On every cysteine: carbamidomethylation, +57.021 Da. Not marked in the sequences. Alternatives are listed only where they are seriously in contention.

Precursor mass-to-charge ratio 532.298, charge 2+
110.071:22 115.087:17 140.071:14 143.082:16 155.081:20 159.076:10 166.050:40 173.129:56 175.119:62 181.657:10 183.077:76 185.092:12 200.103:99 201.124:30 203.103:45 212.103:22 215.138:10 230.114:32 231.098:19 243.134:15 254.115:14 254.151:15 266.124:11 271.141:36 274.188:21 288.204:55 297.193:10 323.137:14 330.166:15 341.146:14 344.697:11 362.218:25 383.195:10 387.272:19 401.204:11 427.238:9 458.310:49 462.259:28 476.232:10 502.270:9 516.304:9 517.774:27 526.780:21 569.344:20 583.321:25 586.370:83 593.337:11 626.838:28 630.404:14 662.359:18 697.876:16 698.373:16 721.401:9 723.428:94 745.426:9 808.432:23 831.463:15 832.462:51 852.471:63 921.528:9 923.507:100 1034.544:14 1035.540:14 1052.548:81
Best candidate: AALSQAFTVR, 90%
Chemical formula: C47H78N14O14; Calculated monoisotopic mass: 1062.5822 Da; Source protein: UPF0603 protein Rv2345 (Rv2345, P9WFJ5); Protein's organism: Mycobacterium tuberculosis
Assignments:
* 115.087 = a2
* 143.082 = b2
* 175.119 = y1
* 274.188 = y2
* 593.337 = y5
* 721.401 = y6
* 808.432 = y7
Likely interfering peptide: AQAASLEAEHQAIVR (3+, m/z 531.95): b2 200.103, b3 271.141, y3 387.272, y4 458.310, y5 586.370, y6 723.428, y7 852.471, y8 923.507, y9 1052.548

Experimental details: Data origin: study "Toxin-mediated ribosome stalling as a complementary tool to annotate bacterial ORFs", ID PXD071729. The biological source of the sample is Mycobacterium tuberculosis H37Rv. Protease used: trypsin. Note that the instrument was Orbitrap Eclipse.